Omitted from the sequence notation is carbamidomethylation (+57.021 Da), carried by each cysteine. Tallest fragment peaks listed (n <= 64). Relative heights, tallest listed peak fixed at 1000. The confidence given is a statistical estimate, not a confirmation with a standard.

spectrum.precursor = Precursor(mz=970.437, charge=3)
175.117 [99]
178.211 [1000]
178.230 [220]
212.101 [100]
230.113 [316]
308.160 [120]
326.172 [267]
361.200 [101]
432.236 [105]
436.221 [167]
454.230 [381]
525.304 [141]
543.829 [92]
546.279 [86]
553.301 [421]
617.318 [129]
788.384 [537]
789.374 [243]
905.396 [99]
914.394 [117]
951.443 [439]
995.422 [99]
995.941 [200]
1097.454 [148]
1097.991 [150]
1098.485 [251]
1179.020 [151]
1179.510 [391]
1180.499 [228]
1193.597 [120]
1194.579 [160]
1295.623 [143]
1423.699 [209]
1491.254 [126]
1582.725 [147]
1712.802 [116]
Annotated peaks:
175.12 y1 +R
361.20 y2 +W
432.24 y3 +A
546.28 y4 +N
617.32 y5 +A
788.38 y7 +GN
951.44 y8 +Y
1193.60 y9 +K(+114.04)
1582.73 y12 +CQT
995.42 y15^2 +YDE
1179.02 y18^2 +YGF
326.17 b3 +(-17.03)-QIT
454.23 b4 +Q
553.30 b5 +V
905.40 y14-17^2
308.16 b3-18
436.22 b4-18
525.30 a5
230.11 internal-TQ
Assignment: (-17.03)-QITQVYGFYDECQTK(+114.04)YGNANAWR
Confidence in the match: 0.99
Theoretical neutral mass: 2908.2875 Da
Share of listed intensity explained: 50%
Cleavages seen: 13 of 22
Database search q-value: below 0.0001
Taxon: Homo sapiens
Residues whose order the peaks leave open: Q1-T3, Y6-F8, Y9-E11, C12-T14, G17-N18

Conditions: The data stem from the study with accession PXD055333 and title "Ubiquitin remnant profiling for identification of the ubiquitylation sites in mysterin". Sample from Homo sapiens. Experimental condition: strain: HEK293T; material: cells; genotype: mysterin RING finger mutant (H4014N) overexpression; extract: K-ε-GG ubiquitin remnant peptide enrichment. Digest: trypsin. Spectra were acquired by HCD fragmentation; the instrument was Orbitrap Fusion Lumos.